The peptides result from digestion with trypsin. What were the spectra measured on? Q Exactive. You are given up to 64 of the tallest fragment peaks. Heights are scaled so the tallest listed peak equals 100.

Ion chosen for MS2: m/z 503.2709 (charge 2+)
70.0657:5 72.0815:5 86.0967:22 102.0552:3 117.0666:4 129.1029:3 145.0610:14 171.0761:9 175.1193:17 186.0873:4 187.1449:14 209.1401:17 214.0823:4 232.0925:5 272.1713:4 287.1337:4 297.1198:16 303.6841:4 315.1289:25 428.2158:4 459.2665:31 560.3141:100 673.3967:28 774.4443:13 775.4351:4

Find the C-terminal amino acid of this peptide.
R (arginine).

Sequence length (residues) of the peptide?
10 residues.

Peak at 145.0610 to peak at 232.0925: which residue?
The gap comes to 87.0315. The residue that fits is serine (S), residue mass 87.0320.

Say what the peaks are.
175.1193  y_1 +R
459.2665  y_4 +GQV
560.3141  y_5 +T
673.3967  y_6 +I
774.4443  y_7 +T
145.0610  b_2 +SG
232.0925  b_3 +S
214.0823  b_3-H2O
315.1289  b_4-H2O
428.2158  b_5-H2O
117.0666  a_2
186.0873  int(GQ)
287.1337  int(TGQ)
72.0815  Imm-V
86.0967  Imm-L/I

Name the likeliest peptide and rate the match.
SGSTITGQVR
P(correct): 99%
Runners-up: none in contention